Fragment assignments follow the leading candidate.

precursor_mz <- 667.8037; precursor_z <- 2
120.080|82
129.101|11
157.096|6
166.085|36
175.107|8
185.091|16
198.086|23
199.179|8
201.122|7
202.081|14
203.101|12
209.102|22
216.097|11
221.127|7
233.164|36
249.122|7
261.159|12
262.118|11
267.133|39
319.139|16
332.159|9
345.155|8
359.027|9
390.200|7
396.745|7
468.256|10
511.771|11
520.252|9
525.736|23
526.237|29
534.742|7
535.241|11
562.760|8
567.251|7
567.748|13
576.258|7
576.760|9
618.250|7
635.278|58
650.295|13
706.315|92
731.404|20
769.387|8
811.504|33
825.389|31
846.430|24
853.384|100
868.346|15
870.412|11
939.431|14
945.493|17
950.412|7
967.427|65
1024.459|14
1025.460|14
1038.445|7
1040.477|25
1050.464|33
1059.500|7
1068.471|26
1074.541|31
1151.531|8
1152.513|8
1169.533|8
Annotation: 166.085 (y1 +F), 267.133 (y2 +T), 520.252 (b4), 635.278 (b5 +D), 706.315 (b6 +A), 853.384 (b7 +F), 967.427 (b8 +N), 1068.471 (b9 +T), 534.742 (b9^2+), 1169.533 (b10 +T), 249.122 (y2-18), 618.250 (b5-17), 950.412 (b8-17), 1050.464 (b9-18), 525.736 (b9-18^2+), 576.258 (b10-18^2+), 825.389 (a7), 939.431 (a8), 1040.477 (a9), 175.107 (internal TT-28), 185.091 (internal TT-18), 198.086 (internal NT-18), 203.101 (internal TT), 216.097 (internal NT), 262.118 (internal FN), 120.080 (imm F), 526.237 (b9-18^2+ isotope), 576.760 (b10-18^2+ isotope)
Matches:
1. RFSEDAFNTTF - 0.99
Modified residues: none | Theoretical neutral mass: 1333.5939 Da | Error: -0.8 ppm | Matched intensity: 63% | Organism: Homo sapiens | Measured neutral mass: 1333.593 Da | Stretches of unproven order: R1-E4

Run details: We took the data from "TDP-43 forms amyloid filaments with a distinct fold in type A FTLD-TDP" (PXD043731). Species of origin: Homo sapiens. Digestion of the proteins employed chymotrypsin. Acquisition details: instrument Orbitrap Eclipse, fragmentation HCD.